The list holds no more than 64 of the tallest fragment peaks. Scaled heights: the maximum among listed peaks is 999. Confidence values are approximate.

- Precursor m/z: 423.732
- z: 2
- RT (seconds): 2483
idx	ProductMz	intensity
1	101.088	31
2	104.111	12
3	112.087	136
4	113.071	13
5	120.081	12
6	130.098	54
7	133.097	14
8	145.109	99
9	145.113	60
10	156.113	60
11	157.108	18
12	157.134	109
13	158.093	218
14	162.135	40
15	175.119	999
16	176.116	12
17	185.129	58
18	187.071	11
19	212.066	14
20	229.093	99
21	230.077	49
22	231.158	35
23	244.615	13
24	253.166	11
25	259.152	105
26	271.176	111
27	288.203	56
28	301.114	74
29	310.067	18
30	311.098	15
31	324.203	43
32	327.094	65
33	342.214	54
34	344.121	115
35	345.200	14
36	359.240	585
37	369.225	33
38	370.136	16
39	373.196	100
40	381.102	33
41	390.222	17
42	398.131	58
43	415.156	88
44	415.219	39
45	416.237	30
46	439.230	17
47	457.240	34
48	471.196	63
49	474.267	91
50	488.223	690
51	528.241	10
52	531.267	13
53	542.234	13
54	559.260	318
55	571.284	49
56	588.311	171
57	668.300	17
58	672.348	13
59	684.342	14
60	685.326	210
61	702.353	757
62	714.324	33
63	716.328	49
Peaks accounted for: immonium R-17 (112.087), y(1)-18 (157.108), internal AL-28 (157.134), y(1)-17 (158.093), y(1) (175.119), internal AL (185.129), y(2)-17 (271.176), y(2) (288.203), y(3)-17 (342.214), y(3) (359.240), precursor-17(2+) (415.219), b(4)-17 (471.196), b(4) (488.223), b(5)-17 (542.234), b(5) (559.260), b(6) (672.348)
Ranked matches:
1. [Acetyl]-M[Oxidation]AVQALR [long shot, 25%]
2. anything else [likely, 75%]

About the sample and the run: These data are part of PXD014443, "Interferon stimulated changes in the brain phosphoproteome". Taxonomy: Mus musculus. Sample details: material: primary astrocytes; extract: singly phosphorylated peptides; fraction: 2. The protease used was trypsin. Instrument of acquisition: Q Exactive.